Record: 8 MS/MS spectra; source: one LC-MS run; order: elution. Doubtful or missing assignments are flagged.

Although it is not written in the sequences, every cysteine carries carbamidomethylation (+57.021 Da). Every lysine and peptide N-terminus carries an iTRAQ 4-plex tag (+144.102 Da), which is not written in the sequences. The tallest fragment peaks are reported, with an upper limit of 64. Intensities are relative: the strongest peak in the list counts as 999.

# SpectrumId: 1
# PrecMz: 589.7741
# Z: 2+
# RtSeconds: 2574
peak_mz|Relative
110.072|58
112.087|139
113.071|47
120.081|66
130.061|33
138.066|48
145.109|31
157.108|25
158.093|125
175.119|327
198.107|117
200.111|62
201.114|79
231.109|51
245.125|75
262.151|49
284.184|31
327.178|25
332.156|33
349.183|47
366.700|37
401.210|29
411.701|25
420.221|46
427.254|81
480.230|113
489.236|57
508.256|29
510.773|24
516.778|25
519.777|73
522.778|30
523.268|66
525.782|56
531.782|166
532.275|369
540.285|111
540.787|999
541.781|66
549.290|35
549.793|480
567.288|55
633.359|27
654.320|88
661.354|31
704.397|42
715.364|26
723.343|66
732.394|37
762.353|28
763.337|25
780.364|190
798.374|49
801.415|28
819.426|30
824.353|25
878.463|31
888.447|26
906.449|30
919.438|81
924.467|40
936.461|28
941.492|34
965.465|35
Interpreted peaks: 540.787 [p-98^2]; 175.119 [y1]; 780.364 [y8-98]; 112.087 [Imm-R-17]; 158.093 [y1-17]; 654.320 [y6]; 427.254 [b3-98]; 245.125 [y2-17]; 120.081 [Imm-F]; 723.343 [y7-98]; 567.288 [y5]; 262.151 [y2]; 349.183 [y3]; 420.221 [y4]; 366.700 [b6-98^2]; 732.394 [b6-98]; 332.156 [y3-17]; 661.354 [b5-98]; 145.109 [whole tag]; 906.449 [b8-98]; 819.426 [b7-98]; 157.108 [y1-18]
Proposed peptide: RGS[Phospho]SFASSR (95%)
Mass error: -2.2 ppm
Intensity explained: 48%
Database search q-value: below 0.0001
Protein's organism: Mus musculus

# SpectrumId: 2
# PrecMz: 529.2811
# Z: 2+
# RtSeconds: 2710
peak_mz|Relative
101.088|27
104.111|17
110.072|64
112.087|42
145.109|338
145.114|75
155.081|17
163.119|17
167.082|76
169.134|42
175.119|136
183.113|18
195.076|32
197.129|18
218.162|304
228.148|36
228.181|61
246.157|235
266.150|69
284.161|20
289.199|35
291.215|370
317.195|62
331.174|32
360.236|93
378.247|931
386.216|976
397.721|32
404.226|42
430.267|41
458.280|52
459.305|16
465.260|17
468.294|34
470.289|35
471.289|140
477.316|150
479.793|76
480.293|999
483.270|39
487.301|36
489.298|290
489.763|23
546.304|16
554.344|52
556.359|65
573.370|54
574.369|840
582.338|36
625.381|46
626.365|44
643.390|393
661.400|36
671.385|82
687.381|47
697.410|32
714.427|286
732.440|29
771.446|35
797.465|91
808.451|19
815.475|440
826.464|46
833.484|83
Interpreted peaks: 480.293 [p-98^2]; 386.216 [b3-98]; 378.247 [y2]; 574.369 [y4]; 643.390 [y5-98]; 291.215 [y1]; 145.109 [whole tag]; 218.162 [a1]; 714.427 [y6-98]; 246.157 [b1]; 477.316 [y3]; 360.236 [y2-18]; 266.150 [int(PVS-18)]; 556.359 [y4-18]; 317.195 [b2]; 169.134 [int(PV-28)]; 483.270 [b4-98]; 582.338 [b5-98]; 289.199 [a2]; 284.161 [int(PVS)]; 197.129 [int(PV)]; 459.305 [y3-18]
Proposed peptide: TAS[Phospho]PVSK (99%)
Mass error: +1.5 ppm
Intensity explained: 71%
Protein's organism: Mus musculus

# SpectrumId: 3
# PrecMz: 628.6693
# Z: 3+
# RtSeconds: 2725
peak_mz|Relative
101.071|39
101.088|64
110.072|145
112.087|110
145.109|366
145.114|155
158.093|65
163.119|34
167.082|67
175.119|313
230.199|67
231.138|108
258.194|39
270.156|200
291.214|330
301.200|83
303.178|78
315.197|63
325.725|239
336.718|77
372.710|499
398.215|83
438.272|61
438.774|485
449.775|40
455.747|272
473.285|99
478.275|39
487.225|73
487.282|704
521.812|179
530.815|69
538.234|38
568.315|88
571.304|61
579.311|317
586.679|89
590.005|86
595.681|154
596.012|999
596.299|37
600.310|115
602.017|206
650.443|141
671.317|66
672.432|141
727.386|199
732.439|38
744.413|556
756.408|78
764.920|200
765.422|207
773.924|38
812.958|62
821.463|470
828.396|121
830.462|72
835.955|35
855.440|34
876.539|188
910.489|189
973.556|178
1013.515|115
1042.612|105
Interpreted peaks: 596.012 [p-98^3]; 744.413 [b5]; 372.710 [b5^2]; 438.774 [y5^2]; 145.109 [whole tag]; 291.214 [y1]; 455.747 [b7-98^2]; 325.725 [y3^2]; 765.422 [y11-98^2 isotope]; 764.920 [y11-98^2]; 727.386 [b5-17]; 910.489 [b7-98]; 876.539 [y5]; 521.812 [y7-98^2]; 650.443 [y3]; 112.087 [Imm-R-17]; 1042.612 [y7-98]; 473.285 [b3]; 487.225 [int(SQRD)]; 230.199 [a1]; 315.197 [b4^2]; 258.194 [b1]; 101.071 [Imm-Q]
Proposed peptide: ISQRDPS[Phospho]PESKK (99%)
Mass error: -1.0 ppm
Intensity explained: 53%
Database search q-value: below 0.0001
Protein's organism: Mus musculus

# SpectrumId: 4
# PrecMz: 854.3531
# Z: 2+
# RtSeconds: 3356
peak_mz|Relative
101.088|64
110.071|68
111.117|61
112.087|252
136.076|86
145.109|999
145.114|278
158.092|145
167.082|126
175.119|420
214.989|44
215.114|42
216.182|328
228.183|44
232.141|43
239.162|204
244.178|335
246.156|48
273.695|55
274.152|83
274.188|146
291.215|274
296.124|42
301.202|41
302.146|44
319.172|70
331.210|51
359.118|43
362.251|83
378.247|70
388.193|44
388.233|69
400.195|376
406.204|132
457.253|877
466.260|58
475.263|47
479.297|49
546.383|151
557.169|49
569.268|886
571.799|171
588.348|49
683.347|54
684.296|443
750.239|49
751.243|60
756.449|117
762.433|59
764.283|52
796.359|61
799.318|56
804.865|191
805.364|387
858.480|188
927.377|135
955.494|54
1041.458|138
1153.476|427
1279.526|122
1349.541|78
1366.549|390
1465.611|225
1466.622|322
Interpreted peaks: 145.109 [whole tag]; 569.268 [y5]; 457.253 [b4-98]; 684.296 [y6]; 1153.476 [y10]; 175.119 [y1]; 1366.549 [y13-98]; 805.364 [p-98^2]; 244.178 [b1]; 216.182 [a1]; 112.087 [Imm-R-17]; 158.092 [y1-17]; 1041.458 [b9-98]; 927.377 [y8]; 406.204 [y4]; 1279.526 [y12-98]; 136.076 [Imm-Y]; 319.172 [y3]; 388.233 [b3]; 799.318 [y7]; 683.347 [b6-98]; 331.210 [b2]; 388.193 [y4-18]; 302.146 [y3-17]; 232.141 [y2]; 359.118 [int(QDD)]; 215.114 [y2-17]
Proposed peptide: VSGS[Phospho]PEQDDYSSGR (99%)
Mass error: +0.6 ppm
Intensity explained: 63%
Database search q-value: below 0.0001
Protein's organism: Mus musculus

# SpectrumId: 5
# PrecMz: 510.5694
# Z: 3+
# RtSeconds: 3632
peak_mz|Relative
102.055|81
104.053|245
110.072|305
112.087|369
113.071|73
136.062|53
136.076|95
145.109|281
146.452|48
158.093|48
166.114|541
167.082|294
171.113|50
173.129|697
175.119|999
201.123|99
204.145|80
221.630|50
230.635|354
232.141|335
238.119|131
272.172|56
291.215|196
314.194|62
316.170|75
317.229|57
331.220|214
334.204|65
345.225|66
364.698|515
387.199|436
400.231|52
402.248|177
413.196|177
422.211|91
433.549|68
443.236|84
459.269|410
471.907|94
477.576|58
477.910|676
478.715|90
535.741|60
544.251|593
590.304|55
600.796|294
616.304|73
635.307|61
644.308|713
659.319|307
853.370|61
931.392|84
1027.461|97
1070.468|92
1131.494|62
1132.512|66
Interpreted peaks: 175.119 [y1]; 477.910 [p-98^3]; 544.251 [y10-98^2]; 166.114 [y2^2]; 387.199 [y6^2]; 459.269 [b4]; 112.087 [Imm-R-17]; 230.635 [y3^2]; 232.141 [b1]; 600.796 [y11-98^2]; 145.109 [whole tag]; 104.053 [Imm-M]; 331.220 [y2]; 402.248 [b3]; 443.236 [y3-17]; 102.055 [Imm-E]; 204.145 [a1]; 345.225 [b2]; 314.194 [y2-17]; 317.229 [a2]; 590.304 [b5]; 171.113 [int(LG)]; 221.630 [y3-18^2]; 158.093 [y1-17]
Proposed peptide: SLGGMS[Phospho]PSEERR (98%)
Mass error: +2.4 ppm
Intensity explained: 57%
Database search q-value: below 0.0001
Protein's organism: Mus musculus

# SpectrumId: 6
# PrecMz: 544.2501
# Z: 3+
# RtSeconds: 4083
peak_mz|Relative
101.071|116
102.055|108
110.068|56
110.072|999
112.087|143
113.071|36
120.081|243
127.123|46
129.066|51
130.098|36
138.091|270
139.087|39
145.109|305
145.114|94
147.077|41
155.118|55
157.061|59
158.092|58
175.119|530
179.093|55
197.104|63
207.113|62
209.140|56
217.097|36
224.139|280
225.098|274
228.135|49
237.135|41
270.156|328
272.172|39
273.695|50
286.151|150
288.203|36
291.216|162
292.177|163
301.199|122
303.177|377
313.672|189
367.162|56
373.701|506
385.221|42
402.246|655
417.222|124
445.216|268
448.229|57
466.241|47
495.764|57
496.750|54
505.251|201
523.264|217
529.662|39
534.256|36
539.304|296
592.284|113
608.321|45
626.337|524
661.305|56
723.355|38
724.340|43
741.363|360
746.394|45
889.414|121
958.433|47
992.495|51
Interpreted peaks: 110.072 [Imm-H]; 402.246 [y3]; 175.119 [y1]; 626.337 [y5]; 303.177 [y2]; 741.363 [y6]; 270.156 [y4^2]; 145.109 [whole tag]; 539.304 [y4]; 225.098 [int(SH)]; 120.081 [Imm-F]; 523.264 [b4]; 505.251 [b4-18]; 313.672 [y5^2]; 292.177 [b1]; 286.151 [y2-17]; 112.087 [Imm-R-17]; 101.071 [Imm-Q]; 592.284 [b5-98]; 197.104 [int(SH-28)]; 158.092 [y1-17]; 448.229 [b3-18]; 209.140 [int(HV-28)]; 228.135 [int(VQ)]; 466.241 [b3]; 608.321 [y5-18]; 724.340 [y6-17]; 385.221 [y3-17]; 237.135 [int(HV)]; 723.355 [y6-18]
Proposed peptide: FSSGS[Phospho]SIDSHVQR (55%); or FSSGSS[Phospho]IDSHVQR (40%)
These differ only in where the modification sits.
Protein's organism: Mus musculus

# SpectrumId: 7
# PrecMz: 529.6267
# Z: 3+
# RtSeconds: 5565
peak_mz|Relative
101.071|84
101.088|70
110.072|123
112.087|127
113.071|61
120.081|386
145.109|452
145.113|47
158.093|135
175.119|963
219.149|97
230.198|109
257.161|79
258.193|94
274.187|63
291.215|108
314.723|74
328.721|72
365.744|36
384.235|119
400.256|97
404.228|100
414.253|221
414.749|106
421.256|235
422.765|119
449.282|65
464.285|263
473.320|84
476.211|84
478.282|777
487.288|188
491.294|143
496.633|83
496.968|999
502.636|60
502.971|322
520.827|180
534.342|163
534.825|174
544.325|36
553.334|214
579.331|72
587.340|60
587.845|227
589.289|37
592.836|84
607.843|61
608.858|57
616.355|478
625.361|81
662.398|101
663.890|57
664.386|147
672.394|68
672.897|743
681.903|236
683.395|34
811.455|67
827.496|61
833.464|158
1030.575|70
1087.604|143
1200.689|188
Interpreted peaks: 496.968 [p-98^3]; 175.119 [y1]; 478.282 [b7-98^2]; 616.355 [y10-98^2]; 145.109 [whole tag]; 120.081 [Imm-F]; 421.256 [y3]; 587.845 [y9-98^2]; 414.253 [b6-98^2]; 553.334 [y8^2]; 534.825 [b8-98^2]; 534.342 [y4]; 833.464 [y7]; 158.093 [y1-17]; 112.087 [Imm-R-17]; 384.235 [b3-98]; 230.198 [a1]; 662.398 [y5]; 404.228 [y3-17]; 258.193 [b1]; 101.071 [Imm-Q]; 257.161 [y2-17]; 328.721 [b4-98^2]; 274.187 [y2]; 827.496 [b6-98]
Proposed peptide: LGS[Phospho]KGNQIFVR (99%)
Mass error: -0.2 ppm
Intensity explained: 59%
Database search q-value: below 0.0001
Protein's organism: Mus musculus

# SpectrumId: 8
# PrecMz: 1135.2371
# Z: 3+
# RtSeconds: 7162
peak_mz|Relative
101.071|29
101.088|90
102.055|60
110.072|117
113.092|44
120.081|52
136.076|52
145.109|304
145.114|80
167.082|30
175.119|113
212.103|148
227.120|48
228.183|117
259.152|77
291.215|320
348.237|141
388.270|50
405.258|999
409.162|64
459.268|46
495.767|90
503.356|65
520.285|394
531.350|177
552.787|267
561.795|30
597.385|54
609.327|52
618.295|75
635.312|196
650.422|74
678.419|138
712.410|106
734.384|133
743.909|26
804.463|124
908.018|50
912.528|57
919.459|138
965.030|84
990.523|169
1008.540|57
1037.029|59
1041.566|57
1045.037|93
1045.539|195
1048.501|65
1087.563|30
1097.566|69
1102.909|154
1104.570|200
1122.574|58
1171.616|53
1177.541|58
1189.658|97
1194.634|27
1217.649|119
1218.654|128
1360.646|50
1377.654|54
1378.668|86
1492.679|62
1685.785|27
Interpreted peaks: 405.258 [y3]; 520.285 [y4]; 291.215 [y1]; 145.109 [whole tag]; 552.787 [b8-98^2]; 1104.570 [b8-98]; 635.312 [y5]; 1045.539 [y17^2 isotope]; 531.350 [b2]; 990.523 [b7-98]; 212.103 [int(PN)]; 348.237 [y2]; 678.419 [b3]; 919.459 [y8]; 734.384 [y6]; 1218.654 [b9-98 isotope]; 804.463 [b5-98]; 1217.649 [b9-98]; 712.410 [int(PNLKD)]; 1045.037 [y17^2]; 495.767 [b7-98^2]; 1378.668 [y12 isotope]; 965.030 [b14-98^2]; 259.152 [b1]; 650.422 [a3]; 503.356 [a2]; 1048.501 [y9]; 1492.679 [y13]; 102.055 [Imm-E]; 1177.541 [y10]; 1008.540 [b15-98^2]; 1377.654 [y12]; 597.385 [int(PNLK)]; 120.081 [Imm-F]; 609.327 [b9-98^2]; 1360.646 [y12-17]; 101.071 [Imm-Q]
Proposed peptide: NKFGS[Phospho]ADNIPNLKDSLEEGQVDDGGK (99%)
Mass error: +3.0 ppm
Intensity explained: 76%
Protein's organism: Mus musculus

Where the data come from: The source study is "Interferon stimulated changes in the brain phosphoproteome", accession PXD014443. Organism(s): Mus musculus. The study asks how type I interferon (IFN-α) changes protein phosphorylation in the brain. Primary mouse microglia and astrocytes were treated with IFN-α for 0, 5, 15 and 30 min, and cerebella of transgenic GIFN39 mice with brain-targeted IFN-α production were compared with wild-type mice. Conditions were multiplexed with isobaric labels, and peptides were split into phospho-enriched and non-phosphorylated populations with HILIC fractionation. Conditions of this sample: material: primary astrocytes; extract: singly phosphorylated peptides; fraction: 2. The protease here was trypsin. These spectra were measured on Q Exactive.